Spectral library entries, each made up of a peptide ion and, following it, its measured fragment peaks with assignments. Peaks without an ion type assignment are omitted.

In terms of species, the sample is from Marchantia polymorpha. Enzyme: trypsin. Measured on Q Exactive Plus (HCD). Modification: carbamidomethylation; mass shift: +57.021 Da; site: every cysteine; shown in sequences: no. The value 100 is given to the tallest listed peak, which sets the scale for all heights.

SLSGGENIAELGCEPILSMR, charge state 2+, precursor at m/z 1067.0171
173.128 (8) a2,
175.119 (14) y1,
187.071 (3) internal GE,
201.122 (7) b2,
211.141 (3) internal PI,
228.134 (5) internal NI,
244.093 (5) internal EN,
299.169 (4) internal NIA,
301.114 (4) internal GEN,
306.158 (7) y2,
331.124 (9) internal SGGE,
384.188 (7) b5-H2O,
393.190 (36) y3,
506.273 (18) y4,
513.227 (12) b6-H2O,
531.239 (6) b6,
627.271 (11) b7-H2O,
628.255 (12) b7-NH3,
645.276 (12) b7,
716.412 (45) y6,
730.365 (6) a8,
740.359 (14) b8-H2O,
741.346 (10) b8-NH3,
758.362 (20) b8,
811.390 (4) b9-H2O,
812.372 (4) b9-NH3,
829.395 (6) b9,
845.453 (15) y7,
940.429 (7) b10-H2O,
958.452 (10) b10,
1005.484 (17) y8,
1053.525 (4) b11-H2O,
1054.509 (4) b11-NH3,
1062.505 (100) y9,
1071.519 (7) b11,
1175.589 (55) y10,
1286.609 (6) y11-H2O,
1304.629 (45) y11,
1375.669 (88) y12,
1399.621 (3) b14-H2O,
1400.625 (4) b14-H2O M+1,
1488.742 (18) y13,
1602.802 (14) y14
How sure: almost certain, 99%

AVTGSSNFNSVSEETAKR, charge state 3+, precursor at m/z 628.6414
102.055 (2) imm E,
120.081 (8) imm F,
131.081 (4) internal TG-CO,
141.066 (2) internal TG-H2O,
143.118 (100) a2,
159.076 (14) internal TG,
171.112 (48) b2,
173.127 (2) internal VT-CO,
175.119 (16) y1,
183.112 (2) internal VT-H2O,
200.139 (2) internal AK,
201.123 (7) internal VT,
202.081 (5) internal SN,
228.097 (2) internal TGS-H2O,
246.108 (3) internal TGS,
272.160 (7) b3,
289.113 (3) internal SSN,
303.214 (4) y2,
374.250 (5) y3,
410.711 (5) y7++,
436.182 (2) internal SSNF,
460.245 (2) y8++,
475.297 (8) y4,
503.759 (4) y9++,
560.782 (6) y10++,
571.940 (4) y16+++,
604.344 (8) y5,
622.636 (3) parent-H2O+++,
625.307 (2) y11-H2O++,
634.316 (8) y11++,
691.344 (7) y12++,
726.342 (2) y13-NH3++,
733.383 (7) y6,
734.853 (11) y13++,
769.360 (3) y14-H2O++,
769.857 (4) y14-NH3++,
797.872 (3) y15-H2O++,
798.361 (5) y15-NH3++,
802.400 (3) y7-H2O,
803.386 (2) y7-NH3,
806.880 (25) y15++,
820.413 (45) y7,
848.893 (12) y16-NH3++,
857.403 (46) y16++,
919.481 (13) y8,
1006.513 (16) y9,
1120.559 (21) y10,
1267.615 (6) y11,
1381.658 (2) y12
How sure: almost certain, 99%

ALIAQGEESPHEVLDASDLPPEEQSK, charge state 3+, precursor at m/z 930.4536
101.072 (7) imm Q,
129.102 (10) y1-H2O,
147.112 (10) y1,
157.133 (30) a2,
185.092 (4) internal SP,
185.128 (46) b2,
201.123 (4) internal EV-CO,
229.117 (6) internal EV,
234.144 (4) y2,
298.211 (29) b3,
313.187 (5) internal IAQ,
316.112 (5) internal GEE,
344.192 (4) y3-H2O,
369.247 (13) b4,
407.701 (28) y7++,
491.244 (5) y4,
717.335 (14) y6,
796.386 (5) y7-H2O,
814.394 (100) y7,
927.464 (16) y8,
945.942 (6) y17++,
1042.502 (6) y9,
1129.520 (13) y10,
1147.027 (21) y21++,
1200.556 (6) y11,
1202.530 (16) y22-NH3++,
1246.569 (25) y23++,
1303.102 (6) y24++,
1315.591 (10) y12
How sure: almost certain, 99%

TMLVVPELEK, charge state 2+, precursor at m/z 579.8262
102.055 (2) imm E,
104.053 (4) imm M,
129.102 (5) y1-H2O,
130.086 (3) y1-NH3,
147.112 (8) y1,
169.133 (2) internal VP-CO,
185.165 (16) internal LV-CO,
197.128 (2) internal VP,
199.107 (2) internal PE-CO,
205.100 (100) a2,
213.159 (18) internal LV,
215.138 (3) internal EL-CO,
217.136 (5) internal ML-CO,
227.102 (9) internal PE,
233.095 (84) b2,
243.134 (2) internal EL,
245.131 (5) internal ML,
258.144 (3) y2-H2O,
276.156 (5) y2,
308.168 (1) y5++,
312.226 (2) internal LVV,
326.170 (2) internal VPE,
328.167 (3) b3-H2O,
340.185 (11) internal PEL,
344.200 (2) internal MLV,
346.178 (30) b3,
357.704 (2) y6++,
371.228 (1) y3-H2O,
389.238 (11) y3,
417.252 (3) a4,
427.236 (1) b4-H2O,
439.253 (3) internal VPEL,
445.247 (6) b4,
469.228 (13) internal PELE,
518.280 (2) y4,
597.322 (4) y5-H2O,
615.333 (97) y5,
696.388 (3) y6-H2O,
714.401 (55) y6,
813.469 (39) y7,
926.552 (55) y8
How sure: almost certain, 99%

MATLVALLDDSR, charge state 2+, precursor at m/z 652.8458
104.053 (24) imm M,
175.087 (35) a2,
175.119 (24) y1,
203.084 (21) b2,
262.149 (46) y2,
286.121 (25) b3-H2O,
304.131 (29) b3,
377.181 (11) y3,
399.204 (21) b4-H2O,
492.204 (19) y4,
605.289 (37) y5,
644.344 (9) parent-NH3++,
718.366 (27) y6,
789.405 (100) y7,
888.475 (70) y8,
1001.553 (17) y9,
1102.597 (20) y10
How sure: almost certain, 99%

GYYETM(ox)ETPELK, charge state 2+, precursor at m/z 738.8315
129.102 (19) y1-H2O,
130.086 (9) y1-NH3,
136.075 (100) imm Y,
147.113 (18) y1,
193.097 (44) a2,
221.092 (17) b2,
227.100 (7) internal PE,
260.196 (15) y2,
265.118 (11) internal YE-CO,
293.113 (20) internal YE,
384.154 (12) b3,
482.736 (5) y8++,
486.291 (40) y4,
587.337 (18) y5,
619.783 (12) y10-H2O++,
716.381 (10) y6,
863.411 (7) y7,
900.462 (14) y8-CH4SO,
964.464 (31) y8,
1093.506 (18) y9,
1256.563 (11) y10
How sure: almost certain, 99%